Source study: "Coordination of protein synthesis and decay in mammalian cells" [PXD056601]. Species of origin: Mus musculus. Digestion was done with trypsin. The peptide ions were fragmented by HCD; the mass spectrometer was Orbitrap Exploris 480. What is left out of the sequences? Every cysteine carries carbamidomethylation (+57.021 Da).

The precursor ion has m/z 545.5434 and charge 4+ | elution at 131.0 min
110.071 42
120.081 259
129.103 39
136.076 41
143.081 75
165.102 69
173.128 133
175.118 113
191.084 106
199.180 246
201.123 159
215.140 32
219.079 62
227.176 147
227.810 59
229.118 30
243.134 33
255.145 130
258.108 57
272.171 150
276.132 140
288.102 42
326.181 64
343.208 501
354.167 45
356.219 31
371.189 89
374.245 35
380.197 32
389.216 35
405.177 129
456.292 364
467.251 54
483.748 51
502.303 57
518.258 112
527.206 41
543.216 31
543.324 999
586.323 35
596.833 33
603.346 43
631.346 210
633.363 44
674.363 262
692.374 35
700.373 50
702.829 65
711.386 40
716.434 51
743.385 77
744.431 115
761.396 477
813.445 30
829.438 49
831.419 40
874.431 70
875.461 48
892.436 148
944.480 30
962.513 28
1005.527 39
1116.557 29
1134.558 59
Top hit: ETLQSTVDILLHHIFQER, 90%
Calculated monoisotopic mass: 2178.1433 Da
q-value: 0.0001
Taxon: Mus musculus
Stretches of unproven order: E1-D8, I14-E17
Peak annotations:
m/z 110.071: imm. H
m/z 120.081: imm. F
m/z 175.118: y1
m/z 483.748: y7²⁺
m/z 596.833: y9²⁺
m/z 674.363: y5-H2O
m/z 692.374: y5
m/z 829.438: y6
m/z 874.431: b8